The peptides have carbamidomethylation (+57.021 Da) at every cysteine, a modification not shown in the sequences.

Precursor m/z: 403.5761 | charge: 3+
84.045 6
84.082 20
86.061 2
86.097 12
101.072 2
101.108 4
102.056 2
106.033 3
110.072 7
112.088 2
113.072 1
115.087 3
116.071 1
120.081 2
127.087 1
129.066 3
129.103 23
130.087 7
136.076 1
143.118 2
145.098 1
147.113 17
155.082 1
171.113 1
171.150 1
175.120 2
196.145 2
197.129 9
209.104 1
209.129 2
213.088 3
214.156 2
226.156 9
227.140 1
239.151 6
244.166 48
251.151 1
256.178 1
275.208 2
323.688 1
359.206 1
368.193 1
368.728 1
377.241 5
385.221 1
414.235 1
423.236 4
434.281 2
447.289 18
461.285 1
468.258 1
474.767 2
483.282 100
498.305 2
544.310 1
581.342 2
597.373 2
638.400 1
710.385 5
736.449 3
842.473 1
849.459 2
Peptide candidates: {"VREIVRPDPK": "99%"}
Modified residues: none
Calculated monoisotopic mass: 1207.7037 Da
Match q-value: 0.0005
Source protein: Periplakin (PPL, O60437)
Organism: Homo sapiens
Measured neutral mass: 1207.706 Da
Order not fixed by the main ion series: V1-R2, P7-D8
Fragment assignments: {"y1": 147.113, "y2": 244.166, "b2": 256.178, "b3": 385.221, "b4": 498.305, "b5": 597.373, "b6^2": 377.241, "b8^2": 483.282, "y1-H2O": 129.103, "y1-NH3": 130.087, "y2-H2O": 226.156, "y2-NH3": 227.140, "b2-NH3": 239.151, "b3-NH3": 368.193, "b6-NH3": 736.449, "b6-NH3^2": 368.728, "b8-NH3^2": 474.767, "int(PD)": 213.088, "int(VRPD)": 468.258, "Imm-E-H2O": 84.045, "Imm-K-NH3": 84.082, "Imm-L/I": 86.097, "Imm-K": 101.108, "Imm-E": 102.056, "Imm-R-NH3": 112.088}

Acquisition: This one is from Homo sapiens. The sample: material: skin; fraction: lower gel band. Protein cleavage by trypsin. Acquisition details: instrument Orbitrap Eclipse, fragmentation HCD.